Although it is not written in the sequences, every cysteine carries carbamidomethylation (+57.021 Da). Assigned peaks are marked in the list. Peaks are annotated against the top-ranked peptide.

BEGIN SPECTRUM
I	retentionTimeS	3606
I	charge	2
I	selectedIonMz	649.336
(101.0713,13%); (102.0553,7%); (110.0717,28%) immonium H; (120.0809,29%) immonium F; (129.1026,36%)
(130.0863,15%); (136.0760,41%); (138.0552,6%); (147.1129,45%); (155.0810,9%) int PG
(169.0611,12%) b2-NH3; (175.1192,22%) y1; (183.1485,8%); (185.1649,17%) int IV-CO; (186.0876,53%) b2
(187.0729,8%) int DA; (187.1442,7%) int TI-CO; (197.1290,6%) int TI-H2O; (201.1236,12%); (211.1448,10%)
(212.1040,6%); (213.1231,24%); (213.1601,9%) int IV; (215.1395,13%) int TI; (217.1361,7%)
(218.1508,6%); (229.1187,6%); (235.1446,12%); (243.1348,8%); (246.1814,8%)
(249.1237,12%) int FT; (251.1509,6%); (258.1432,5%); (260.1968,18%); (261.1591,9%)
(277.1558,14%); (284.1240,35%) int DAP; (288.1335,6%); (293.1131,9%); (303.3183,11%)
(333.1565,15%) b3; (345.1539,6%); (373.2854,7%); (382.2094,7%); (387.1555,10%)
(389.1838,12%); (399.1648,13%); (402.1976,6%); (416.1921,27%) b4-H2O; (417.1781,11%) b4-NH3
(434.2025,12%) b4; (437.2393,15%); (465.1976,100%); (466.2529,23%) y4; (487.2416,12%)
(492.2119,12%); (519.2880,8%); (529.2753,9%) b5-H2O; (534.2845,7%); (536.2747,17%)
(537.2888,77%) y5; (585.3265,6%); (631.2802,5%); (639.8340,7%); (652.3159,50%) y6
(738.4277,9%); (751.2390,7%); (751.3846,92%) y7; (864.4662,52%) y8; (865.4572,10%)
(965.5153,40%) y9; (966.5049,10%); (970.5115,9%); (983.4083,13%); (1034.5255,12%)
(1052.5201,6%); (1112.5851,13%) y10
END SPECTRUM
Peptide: ANFTIVDAPGHR, secure
Mods: none
Molecular formula: C57H88N18O17
Calculated monoisotopic mass: 1296.6575 Da

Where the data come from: The protease here was trypsin. Fragmentation = HCD.